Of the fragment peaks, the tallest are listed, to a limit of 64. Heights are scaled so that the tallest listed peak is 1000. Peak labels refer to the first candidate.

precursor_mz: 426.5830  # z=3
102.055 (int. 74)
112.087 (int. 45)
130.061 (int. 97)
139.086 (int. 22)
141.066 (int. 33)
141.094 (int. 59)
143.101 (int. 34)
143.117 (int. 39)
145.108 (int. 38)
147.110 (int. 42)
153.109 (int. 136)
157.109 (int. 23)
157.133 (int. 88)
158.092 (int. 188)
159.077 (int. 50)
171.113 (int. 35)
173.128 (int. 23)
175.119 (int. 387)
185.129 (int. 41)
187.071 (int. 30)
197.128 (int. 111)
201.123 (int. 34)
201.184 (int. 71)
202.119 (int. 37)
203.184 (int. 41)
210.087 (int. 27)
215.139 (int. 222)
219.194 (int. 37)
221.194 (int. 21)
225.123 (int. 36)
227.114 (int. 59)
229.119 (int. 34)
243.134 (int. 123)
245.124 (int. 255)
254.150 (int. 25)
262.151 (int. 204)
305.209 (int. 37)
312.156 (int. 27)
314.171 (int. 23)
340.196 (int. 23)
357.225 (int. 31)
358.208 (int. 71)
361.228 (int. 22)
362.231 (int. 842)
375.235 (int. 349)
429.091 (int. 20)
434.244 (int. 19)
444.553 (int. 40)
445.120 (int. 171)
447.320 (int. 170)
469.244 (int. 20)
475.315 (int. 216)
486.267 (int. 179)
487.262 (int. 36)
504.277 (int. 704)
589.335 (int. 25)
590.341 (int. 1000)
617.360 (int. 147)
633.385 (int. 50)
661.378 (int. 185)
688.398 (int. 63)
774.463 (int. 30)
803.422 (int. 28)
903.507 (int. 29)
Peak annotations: y1 +R = 175.12, y2 +S = 262.15, y3 +L = 375.24, y4 +E = 504.28, y5 +I = 617.36, y6 +A = 688.40, y7 +D = 803.42, b1 +[iTRAQ8plex]-G = 362.23, b2 +L = 475.32, b3 +D = 590.34, b4 +A = 661.38, b5 +I = 774.46, b6 +E = 903.51, y1-H2O = 157.11, y1-NH3 = 158.09, y2-NH3 = 245.12, y3-H2O = 357.23, y3-NH3 = 358.21, y4-H2O = 486.27, a2 = 447.32, a4 = 633.39, internal AI-CO = 157.13, internal DA-CO = 159.08, internal LS-CO = 173.13, internal AI = 185.13, internal DA = 187.07, internal LS = 201.12, internal IE-CO = 215.14, internal IE-H2O = 225.12, internal LD = 229.12, internal IE = 243.13, internal AIE = 314.17, immonium E = 102.06, immonium R-NH3 = 112.09, whole tag = 305.21, y4-H2O isotope = 487.26
Putative IDs: {"[iTRAQ8plex]-GLDAIELSR": "99%"}
Molecular formula: C48[13C]7H96N15[15N]O18
Share of listed intensity explained: 82%
Cleavages seen: 8 of 8
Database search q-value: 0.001
Order not fixed by the main ion series: none

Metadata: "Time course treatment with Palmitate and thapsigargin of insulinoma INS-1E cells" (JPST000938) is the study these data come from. Sample organism: Rattus rattus. Recorded for this sample: material: INS-1E insulinoma cells; strain: INS-1E. Cleavage enzyme: trypsin. Data were collected with HCD fragmentation on LTQ Orbitrap Velos.